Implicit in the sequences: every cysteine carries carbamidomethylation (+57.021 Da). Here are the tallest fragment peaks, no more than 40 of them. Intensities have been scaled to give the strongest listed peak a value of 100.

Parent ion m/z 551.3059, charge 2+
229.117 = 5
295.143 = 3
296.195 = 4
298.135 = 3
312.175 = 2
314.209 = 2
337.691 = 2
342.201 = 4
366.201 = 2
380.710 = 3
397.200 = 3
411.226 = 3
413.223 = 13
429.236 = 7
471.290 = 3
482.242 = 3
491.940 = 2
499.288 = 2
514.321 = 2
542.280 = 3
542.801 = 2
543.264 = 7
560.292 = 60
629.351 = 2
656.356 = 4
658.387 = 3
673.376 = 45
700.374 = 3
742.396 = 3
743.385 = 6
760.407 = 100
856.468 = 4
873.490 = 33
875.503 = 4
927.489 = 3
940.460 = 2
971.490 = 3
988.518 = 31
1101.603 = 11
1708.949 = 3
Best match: LDLSLFTHR
Reliability: 99%
Modifications: none; Monoisotopic mass: 1100.5978 Da; Precursor mass error: -0.5 ppm; Share of listed intensity explained: 87%; Bonds covered: 8 of 8; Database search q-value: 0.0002; Protein: Monocarboxylate transporter 1 (Slc16a1, P53986); Protein positions: 246-254; Organism: Mus musculus; Cleavage: one end was not made by the enzyme
Peak identities:
312.175 y2
413.223 y3
560.292 y4
673.376 y5
760.407 y6
380.710 y6++
873.490 y7
988.518 y8
229.117 b2
342.201 b3
429.236 b4
927.489 b8
542.280 y4-H2O
543.264 y4-NH3
742.396 y6-H2O
743.385 y6-NH3
856.468 y7-NH3
971.490 y8-NH3
411.226 b4-H2O
314.209 a3
1101.603 prec

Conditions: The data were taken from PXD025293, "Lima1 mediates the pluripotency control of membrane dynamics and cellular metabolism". Material from Mus musculus was analysed. Sample conditions: treatment: proximity-dependent biotinylation of Lima1 interactors; extract: anti-biotin antibody enrichment of biotinylated peptides. The digesting enzyme was trypsin. Measured on timsTOF Pro. Fragments with a clear isotope pattern were recalculated as singly charged ions.